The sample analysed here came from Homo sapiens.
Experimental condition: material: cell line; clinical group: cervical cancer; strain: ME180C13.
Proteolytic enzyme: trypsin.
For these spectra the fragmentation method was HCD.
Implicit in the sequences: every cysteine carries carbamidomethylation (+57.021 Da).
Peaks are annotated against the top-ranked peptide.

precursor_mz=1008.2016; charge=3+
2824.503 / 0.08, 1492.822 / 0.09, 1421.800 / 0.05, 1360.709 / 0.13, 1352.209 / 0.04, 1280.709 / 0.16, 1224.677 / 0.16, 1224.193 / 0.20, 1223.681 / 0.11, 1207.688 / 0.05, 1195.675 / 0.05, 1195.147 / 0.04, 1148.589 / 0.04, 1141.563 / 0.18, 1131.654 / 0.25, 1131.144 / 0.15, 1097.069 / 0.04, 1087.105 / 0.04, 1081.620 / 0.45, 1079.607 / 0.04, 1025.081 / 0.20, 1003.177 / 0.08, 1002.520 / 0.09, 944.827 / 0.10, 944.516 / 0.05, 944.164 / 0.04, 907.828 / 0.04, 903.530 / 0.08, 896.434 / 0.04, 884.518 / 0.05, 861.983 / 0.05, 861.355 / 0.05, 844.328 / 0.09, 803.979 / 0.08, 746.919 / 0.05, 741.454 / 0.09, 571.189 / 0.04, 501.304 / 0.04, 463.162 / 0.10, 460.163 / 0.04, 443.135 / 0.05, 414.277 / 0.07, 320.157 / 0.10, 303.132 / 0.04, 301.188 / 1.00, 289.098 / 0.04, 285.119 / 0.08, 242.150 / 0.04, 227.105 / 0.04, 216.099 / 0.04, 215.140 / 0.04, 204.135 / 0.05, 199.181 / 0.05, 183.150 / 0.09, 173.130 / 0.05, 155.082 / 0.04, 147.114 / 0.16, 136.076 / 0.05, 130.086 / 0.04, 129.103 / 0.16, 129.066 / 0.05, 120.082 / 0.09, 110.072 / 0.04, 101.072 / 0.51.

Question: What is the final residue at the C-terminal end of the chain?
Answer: K, that is, lysine.

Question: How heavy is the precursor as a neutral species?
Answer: The calculation (m/z − 1.00728) × 3 returns 3021.583 Da.

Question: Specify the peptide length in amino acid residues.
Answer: A total of 28 residues.

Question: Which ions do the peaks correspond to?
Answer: 147.114 y1 +K | 204.135 y2 +G | 301.188 y3 +P | 414.277 y4 +L | 501.304 y5 +S | 1079.607 y10 | 1207.688 y11 +Q | 1421.800 y13 +TL | 1492.822 y14 +A | 746.919 y14(2+) | 903.530 y17(2+) +SLI | 1025.081 y19(2+) +NE | 1081.620 y20(2+) +L | 1131.144 y21(2+) +V | 1223.681 y23(2+) +GQ | 1280.709 y24(2+) +N | 1360.709 y25(2+) +C | 303.132 b3 +SSQ | 463.162 b4 +C | 861.355 b8 | 129.103 y1-H2O | 130.086 y1-NH3 | 242.150 y5-H2O(2+) | 1352.209 y25-NH3(2+) | 285.119 b3-H2O | 844.328 b8-NH3 | 1002.520 prec-NH3(3+) | 155.082 internal PG | 215.140 internal TL | 216.099 internal SQ | 289.098 internal QC | 460.163 internal QCNG | 101.072 imm. Q | 110.072 imm. H | 1131.654 y21(2+) M+1 | 1224.193 y23(2+) M+1

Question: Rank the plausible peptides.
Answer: SSQCNGQVLNESLIATLQHSLQLSLPGK (confidence 99%)

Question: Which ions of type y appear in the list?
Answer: y1, y2, y3, y4, y5, y10, y11, y13, y14, y17, y19, y20, y21, y23, y24 and y25.

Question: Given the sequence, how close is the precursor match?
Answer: Calculated m/z: 1008.1924; error: +9.1 ppm.